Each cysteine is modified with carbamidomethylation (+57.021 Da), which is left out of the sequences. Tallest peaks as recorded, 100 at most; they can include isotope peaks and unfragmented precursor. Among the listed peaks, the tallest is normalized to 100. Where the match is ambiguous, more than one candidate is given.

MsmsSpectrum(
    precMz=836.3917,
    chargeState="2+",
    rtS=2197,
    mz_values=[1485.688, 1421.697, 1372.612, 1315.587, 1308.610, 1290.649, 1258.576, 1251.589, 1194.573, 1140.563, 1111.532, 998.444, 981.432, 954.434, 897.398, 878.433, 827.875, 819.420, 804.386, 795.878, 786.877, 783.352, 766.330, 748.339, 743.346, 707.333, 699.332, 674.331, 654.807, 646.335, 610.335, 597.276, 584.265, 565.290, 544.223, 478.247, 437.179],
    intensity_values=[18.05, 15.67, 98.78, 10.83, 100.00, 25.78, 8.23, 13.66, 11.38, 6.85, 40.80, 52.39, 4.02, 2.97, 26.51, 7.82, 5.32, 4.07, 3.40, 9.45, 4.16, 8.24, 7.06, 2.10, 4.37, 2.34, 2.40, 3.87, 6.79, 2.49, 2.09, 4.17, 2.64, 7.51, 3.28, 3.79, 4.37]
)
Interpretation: WLGGM(ox)LTNW(diox)STTEK
ID confidence: strong
Also possible: nothing close
PTMs: oxidation on M5 and dioxidation on W9 | Chemical formula: C73H110N18O25S | Mass error: +4.7 ppm | Bonds covered: 10 of 13 | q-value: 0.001 | From protein: Small ribosomal subunit protein uS2c (rps2, P56797) | Location: 100-113 | Observed mass: 1670.769 Da | Residues the ladder does not order: T11-K14
Identified fragments:
ion	m/z
y4	478.25
y5	565.29
b6-CH4SO	610.34
b6	674.33
y13^2	743.35
y6-NH3	766.33
y6	783.35
precursor-CH4SO^2	804.39
precursor-NH3^2	827.88
y7	897.40
y8-NH3	981.43
y8	998.44
y9	1111.53
y10-CH4SO	1194.57
y11-CH4SO	1251.59
y10	1258.58
y12-CH4SO	1308.61
y11	1315.59
y12	1372.61
y13-CH4SO	1421.70
y13	1485.69

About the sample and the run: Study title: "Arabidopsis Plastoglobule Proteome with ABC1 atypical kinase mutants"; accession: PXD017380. Taxon: Arabidopsis thaliana. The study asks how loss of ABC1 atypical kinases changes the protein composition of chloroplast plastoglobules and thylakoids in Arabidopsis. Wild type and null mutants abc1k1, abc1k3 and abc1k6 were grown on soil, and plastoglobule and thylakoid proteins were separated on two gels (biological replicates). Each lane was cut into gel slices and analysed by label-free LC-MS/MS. Recorded for this sample: strain: Col-0; time: 2.5 weeks growth; medium: soil, 16 hour photoperiod. The proteins had been digested by trypsin. Acquisition instrument: Q Exactive.